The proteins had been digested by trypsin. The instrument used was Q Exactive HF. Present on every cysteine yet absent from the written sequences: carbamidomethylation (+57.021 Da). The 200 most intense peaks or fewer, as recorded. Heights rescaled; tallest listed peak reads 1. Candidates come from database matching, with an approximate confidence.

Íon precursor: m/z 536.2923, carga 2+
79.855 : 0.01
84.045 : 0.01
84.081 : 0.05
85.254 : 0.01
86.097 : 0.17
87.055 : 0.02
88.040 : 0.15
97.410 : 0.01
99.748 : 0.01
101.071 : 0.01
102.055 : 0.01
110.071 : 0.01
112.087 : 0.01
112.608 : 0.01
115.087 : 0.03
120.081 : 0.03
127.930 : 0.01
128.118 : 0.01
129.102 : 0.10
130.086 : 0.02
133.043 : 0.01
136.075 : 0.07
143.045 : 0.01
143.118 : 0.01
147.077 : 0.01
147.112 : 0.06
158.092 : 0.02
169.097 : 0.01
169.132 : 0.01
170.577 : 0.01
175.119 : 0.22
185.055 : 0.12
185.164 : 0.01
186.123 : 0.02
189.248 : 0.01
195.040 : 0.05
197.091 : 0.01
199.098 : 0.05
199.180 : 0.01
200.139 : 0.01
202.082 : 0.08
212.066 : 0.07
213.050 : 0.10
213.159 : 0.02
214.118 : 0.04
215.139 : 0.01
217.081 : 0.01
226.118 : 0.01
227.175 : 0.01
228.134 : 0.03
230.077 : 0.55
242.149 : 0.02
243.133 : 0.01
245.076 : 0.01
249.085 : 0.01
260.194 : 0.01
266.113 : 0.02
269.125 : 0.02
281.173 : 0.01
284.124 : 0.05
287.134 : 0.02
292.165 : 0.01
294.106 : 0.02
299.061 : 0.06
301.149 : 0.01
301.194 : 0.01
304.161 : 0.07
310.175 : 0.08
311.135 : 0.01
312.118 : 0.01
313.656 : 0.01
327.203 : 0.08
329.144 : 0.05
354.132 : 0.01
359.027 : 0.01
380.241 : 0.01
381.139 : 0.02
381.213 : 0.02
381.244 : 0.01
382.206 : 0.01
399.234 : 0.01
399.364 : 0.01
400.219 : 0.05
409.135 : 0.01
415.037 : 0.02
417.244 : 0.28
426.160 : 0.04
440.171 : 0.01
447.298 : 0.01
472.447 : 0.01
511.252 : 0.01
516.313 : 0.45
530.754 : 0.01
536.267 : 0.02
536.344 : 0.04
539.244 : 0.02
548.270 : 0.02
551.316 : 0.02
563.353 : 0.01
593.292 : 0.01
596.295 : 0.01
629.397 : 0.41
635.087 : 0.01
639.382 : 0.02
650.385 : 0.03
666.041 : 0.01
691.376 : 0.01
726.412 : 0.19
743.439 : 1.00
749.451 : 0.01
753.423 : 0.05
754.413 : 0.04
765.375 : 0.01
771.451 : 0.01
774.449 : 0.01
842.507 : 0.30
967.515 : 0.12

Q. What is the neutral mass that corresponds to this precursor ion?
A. Result 1070.570 Da; calc: (m/z − 1.00728) × 2.

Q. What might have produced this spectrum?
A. DNVNLVLER, 99%

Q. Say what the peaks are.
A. 84.045 imm(E-H2O) | 86.097 imm(L/I) | 87.055 imm(N) | 88.040 a1 | 102.055 imm(E) | 112.087 imm(R-NH3) | 158.092 y1-NH3 | 175.119 y1 | 185.164 LV-CO internal | 186.123 NV-CO internal | 200.139 NL-CO internal | 202.082 a2 | 212.066 b2-H2O | 213.050 b2-NH3 | 213.159 LV internal | 214.118 NV internal | 215.139 LE-CO internal | 228.134 NL internal | 230.077 b2 | 243.133 LE internal | 287.134 y2-NH3 | 301.149 a3 | 304.161 y2 | 311.135 b3-H2O | 312.118 b3-NH3 | 327.203 VNL internal | 329.144 b3 | 399.234 y3-H2O | 400.219 y3-NH3 | 417.244 y3 | 426.160 b4-NH3 | 516.313 y4 | 539.244 b5-NH3 | 629.397 y5 | 726.412 y6-NH3 | 743.439 y6 | 842.507 y7
Likely interfering peptide: VKIDQNCVVGLAYK [z=3] - 147.112 y1 | 310.175 y2 | 381.213 y3 | 551.316 y5 | 650.385 y6 | 749.451 y7